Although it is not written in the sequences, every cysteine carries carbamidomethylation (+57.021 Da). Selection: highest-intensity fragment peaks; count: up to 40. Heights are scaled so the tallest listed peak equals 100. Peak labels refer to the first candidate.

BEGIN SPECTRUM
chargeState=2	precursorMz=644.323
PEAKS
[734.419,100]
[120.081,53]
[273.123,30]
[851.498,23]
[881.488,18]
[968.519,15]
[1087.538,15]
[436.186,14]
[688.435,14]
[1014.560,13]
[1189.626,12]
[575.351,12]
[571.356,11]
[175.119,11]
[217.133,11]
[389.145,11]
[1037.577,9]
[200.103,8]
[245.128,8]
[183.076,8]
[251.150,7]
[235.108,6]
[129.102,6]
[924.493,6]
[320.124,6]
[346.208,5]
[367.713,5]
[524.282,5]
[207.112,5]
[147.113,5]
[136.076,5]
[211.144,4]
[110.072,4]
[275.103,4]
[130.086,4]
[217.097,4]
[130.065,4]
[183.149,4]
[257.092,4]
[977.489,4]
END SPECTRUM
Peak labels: y1 at 175.119, y4 at 524.282, y6 at 734.419, y6^2 at 367.713, y7 at 881.488, y8 at 968.519, b3 at 320.124, b4-H2O at 389.145, internal PL-CO at 183.149, internal FS-CO at 207.112, internal PL at 211.144, internal FS-H2O at 217.097, internal FP-CO at 217.133, internal FS at 235.108, internal FP at 245.128, imm. F at 120.081
First choice: GDFSFPLTTFR (almost certain)
Modifications: none; Calculated mass: 1286.6295 Da; Matched intensity: 54%; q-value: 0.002; Neutral mass: 1286.631 Da; Order not shown by the fragments: G1-F3, P6-L7, T8-F10

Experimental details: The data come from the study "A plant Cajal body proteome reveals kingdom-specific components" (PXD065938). Organism of origin: Nicotiana benthamiana. Experimental condition: material: leaf; extract: streptavidin-enriched biotinylated proteins; treatment: biotin labelling; method: Q Exactive HF, top7; pooled peak list. Proteins were proteolysed with trypsin. Processing: isotope clusters collapsed and converted to charge 1; other peaks left as measured.